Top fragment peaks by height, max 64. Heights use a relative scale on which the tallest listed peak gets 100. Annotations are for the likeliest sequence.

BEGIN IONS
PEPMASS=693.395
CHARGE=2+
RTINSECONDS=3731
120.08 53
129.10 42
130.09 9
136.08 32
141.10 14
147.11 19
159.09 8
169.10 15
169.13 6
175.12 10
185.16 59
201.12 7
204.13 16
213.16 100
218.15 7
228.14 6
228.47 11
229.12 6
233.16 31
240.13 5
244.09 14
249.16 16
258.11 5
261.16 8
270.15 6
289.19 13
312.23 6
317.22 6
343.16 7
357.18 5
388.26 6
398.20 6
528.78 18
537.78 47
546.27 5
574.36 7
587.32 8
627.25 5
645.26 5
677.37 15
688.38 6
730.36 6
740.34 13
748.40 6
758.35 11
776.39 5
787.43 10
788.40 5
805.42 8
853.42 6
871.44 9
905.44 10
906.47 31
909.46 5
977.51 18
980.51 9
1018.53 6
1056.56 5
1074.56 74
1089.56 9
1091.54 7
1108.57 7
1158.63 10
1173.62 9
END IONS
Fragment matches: 129.10: y1-H2O, 130.09: y1-NH3, 141.10: int. PA-CO, 147.11: y1, 169.10: int. PA, 185.16: a2, 201.12: int. SL, 204.13: y2, 213.16: b2, 270.15: int. PAT, 312.23: b3, 317.22: y3, 398.20: int. PATQ, 528.78: y11-H2O++, 537.78: y11++, 574.36: y6, 587.32: y12++, 677.37: y7, 788.40: y8-NH3, 805.42: y8, 906.47: y9, 977.51: y10, 1056.56: y11-H2O, 1074.56: y11, 1173.62: y12
Leading candidate: LVVPATQCGSLIGK (very strong, 99%)
Mods: none
Bond coverage: 10 of 13
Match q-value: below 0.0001
Residues whose order the peaks leave open: L1-V2, G9-L11
Probably co-isolated: LFNEVQEKAIEEQMVAAK (3+), giving 218.15: y2, 261.16: b2, 289.19: y3, 388.26: y4, 905.44: y8, 1018.53: y9, 1089.56: y10

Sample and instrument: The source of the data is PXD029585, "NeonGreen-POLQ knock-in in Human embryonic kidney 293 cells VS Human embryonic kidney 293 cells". Sample source (organism): Homo sapiens. Sample details: strain: HEK-293T; material: nuclear extract; extract: mNeonGreen-Trap immunoprecipitation. The protease used was trypsin. Acquisition details: instrument Orbitrap Exploris 480, fragmentation HCD.